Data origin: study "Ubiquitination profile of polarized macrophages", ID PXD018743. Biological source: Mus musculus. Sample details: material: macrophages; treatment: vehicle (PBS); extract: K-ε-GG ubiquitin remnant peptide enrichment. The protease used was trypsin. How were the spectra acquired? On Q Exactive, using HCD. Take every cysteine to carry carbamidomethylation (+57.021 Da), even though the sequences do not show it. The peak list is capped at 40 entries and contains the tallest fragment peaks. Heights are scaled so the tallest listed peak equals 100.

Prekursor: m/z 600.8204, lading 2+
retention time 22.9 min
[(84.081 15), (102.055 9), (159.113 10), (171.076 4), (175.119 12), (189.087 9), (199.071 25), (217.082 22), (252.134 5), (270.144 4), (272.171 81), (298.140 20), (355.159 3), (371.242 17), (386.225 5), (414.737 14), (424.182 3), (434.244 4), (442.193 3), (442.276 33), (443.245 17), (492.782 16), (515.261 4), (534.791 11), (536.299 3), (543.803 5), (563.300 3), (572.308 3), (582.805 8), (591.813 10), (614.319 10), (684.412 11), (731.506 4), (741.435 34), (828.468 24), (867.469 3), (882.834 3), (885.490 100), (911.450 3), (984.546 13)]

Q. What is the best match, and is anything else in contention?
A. ESVGSGK(gg)AVPR
Probability: 0.99

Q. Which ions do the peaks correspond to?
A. 102.055 (a1), 175.119 (y1), 189.087 (a2), 199.071 (b2-H2O), 217.082 (b2), 272.171 (y2), 298.140 (b3-H2O), 355.159 (b4-H2O), 371.242 (y3), 414.737 (y7++), 434.244 (y8-H2O++), 442.193 (b5-H2O), 442.276 (y4), 443.245 (y8++), 492.782 (y9++), 536.299 (y10++), 591.813 (precursor-H2O++), 684.412 (y5), 741.435 (y6), 828.468 (y7), 885.490 (y8), 911.450 (b9-H2O)

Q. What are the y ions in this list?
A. y1, y2, y3, y4, y5, y6, y7, y8, y9 and y10.

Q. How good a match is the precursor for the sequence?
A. The calculated value is m/z 600.8202, and the resulting error is +0.3 ppm.